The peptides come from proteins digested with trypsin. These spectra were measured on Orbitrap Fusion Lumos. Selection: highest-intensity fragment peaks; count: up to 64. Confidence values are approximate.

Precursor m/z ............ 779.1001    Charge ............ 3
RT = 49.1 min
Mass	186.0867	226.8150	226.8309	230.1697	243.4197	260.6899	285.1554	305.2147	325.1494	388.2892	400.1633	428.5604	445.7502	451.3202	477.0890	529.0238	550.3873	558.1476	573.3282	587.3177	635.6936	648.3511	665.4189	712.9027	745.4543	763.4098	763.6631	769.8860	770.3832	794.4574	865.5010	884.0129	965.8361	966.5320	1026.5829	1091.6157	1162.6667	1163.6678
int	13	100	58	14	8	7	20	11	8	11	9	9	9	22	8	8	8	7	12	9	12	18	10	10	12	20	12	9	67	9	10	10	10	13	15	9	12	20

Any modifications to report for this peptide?
Yes, record a TMTpro tag on K8 and a TMTpro tag on K16.

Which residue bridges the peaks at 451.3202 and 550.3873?
The spacing comes out at 99.0671. That corresponds to valine (V), residue mass 99.0684.

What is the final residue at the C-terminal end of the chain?
It is lysine (K).

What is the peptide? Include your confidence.
NAVFHDGK[TMTpro]PVTAEDVK[TMTpro] [secure, 99%]

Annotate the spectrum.
451.32 -> y1, 550.39 -> y2, 665.42 -> y3, 794.46 -> y4, 865.50 -> y5, 966.53 -> y6, 1162.67 -> y8, 884.01 -> y11^2, 186.09 -> b2, 285.16 -> b3, 587.32 -> b8^2, 573.33 -> y8-NH3^2, 400.16 -> internal-FHD, 305.21 -> whole tag

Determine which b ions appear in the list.
b2, b3 and b8.

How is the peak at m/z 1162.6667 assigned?
m/z 1162.6667: y8, the last 8 residues (PVTAEDVK), charge 1+.